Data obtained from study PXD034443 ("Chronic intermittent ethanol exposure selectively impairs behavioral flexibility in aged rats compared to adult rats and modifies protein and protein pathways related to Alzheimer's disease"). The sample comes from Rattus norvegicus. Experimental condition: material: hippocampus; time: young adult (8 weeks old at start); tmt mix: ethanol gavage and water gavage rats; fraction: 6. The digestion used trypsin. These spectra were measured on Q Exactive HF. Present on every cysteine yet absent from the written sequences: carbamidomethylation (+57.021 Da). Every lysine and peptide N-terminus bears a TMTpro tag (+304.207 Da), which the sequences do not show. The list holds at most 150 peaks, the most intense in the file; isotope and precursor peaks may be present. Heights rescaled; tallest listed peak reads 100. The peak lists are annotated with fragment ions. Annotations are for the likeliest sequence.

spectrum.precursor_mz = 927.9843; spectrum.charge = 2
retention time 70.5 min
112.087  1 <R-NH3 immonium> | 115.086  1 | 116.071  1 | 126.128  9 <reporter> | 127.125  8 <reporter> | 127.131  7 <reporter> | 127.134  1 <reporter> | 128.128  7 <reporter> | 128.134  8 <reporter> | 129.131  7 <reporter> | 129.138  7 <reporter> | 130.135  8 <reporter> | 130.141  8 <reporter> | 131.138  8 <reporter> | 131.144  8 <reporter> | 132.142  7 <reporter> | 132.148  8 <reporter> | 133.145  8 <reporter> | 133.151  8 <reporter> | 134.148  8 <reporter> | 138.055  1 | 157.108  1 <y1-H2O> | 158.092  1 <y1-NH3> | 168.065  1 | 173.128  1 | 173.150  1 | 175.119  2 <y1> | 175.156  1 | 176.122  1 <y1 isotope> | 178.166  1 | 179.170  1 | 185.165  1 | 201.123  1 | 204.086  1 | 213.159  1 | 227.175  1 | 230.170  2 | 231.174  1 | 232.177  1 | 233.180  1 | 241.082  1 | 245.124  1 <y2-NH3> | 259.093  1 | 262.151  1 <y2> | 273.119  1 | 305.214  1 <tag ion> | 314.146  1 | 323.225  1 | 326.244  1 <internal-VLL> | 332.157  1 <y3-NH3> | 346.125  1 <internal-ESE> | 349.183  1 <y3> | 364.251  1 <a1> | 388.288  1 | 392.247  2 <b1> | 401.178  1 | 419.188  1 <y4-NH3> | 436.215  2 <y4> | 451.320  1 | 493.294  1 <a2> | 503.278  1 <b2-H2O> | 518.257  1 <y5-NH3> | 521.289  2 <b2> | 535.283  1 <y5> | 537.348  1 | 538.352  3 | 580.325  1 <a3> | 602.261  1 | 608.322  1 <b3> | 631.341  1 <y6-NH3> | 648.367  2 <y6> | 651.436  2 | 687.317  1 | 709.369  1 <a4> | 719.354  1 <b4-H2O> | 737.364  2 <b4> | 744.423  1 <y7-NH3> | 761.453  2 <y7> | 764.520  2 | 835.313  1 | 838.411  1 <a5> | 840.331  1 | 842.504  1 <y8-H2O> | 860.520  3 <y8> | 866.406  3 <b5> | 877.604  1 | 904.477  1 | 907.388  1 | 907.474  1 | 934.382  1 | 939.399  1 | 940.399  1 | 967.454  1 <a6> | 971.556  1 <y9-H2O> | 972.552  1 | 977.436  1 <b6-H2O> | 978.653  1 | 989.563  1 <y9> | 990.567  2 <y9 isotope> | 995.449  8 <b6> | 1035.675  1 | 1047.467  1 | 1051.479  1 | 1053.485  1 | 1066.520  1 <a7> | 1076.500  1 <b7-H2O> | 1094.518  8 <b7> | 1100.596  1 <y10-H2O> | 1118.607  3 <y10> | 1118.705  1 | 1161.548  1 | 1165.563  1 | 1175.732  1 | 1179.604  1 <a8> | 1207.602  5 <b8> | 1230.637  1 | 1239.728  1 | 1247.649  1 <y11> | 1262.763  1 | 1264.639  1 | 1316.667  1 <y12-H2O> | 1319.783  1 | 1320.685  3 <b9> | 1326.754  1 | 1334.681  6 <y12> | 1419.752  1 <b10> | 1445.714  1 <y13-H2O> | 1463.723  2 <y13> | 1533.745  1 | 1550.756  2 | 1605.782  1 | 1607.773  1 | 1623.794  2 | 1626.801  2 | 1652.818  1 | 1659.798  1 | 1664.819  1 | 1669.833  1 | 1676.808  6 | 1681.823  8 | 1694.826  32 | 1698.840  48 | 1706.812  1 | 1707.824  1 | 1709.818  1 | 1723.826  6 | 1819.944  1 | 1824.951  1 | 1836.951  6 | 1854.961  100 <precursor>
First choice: SESEEEVLLVSSSR
Certainty: 99%
Monoisotopic mass: 1853.9543 Da; Error: -0.1 ppm; Intensity explained: 68%; Bonds covered: 13 of 13; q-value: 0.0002; Neutral mass: 1853.954 Da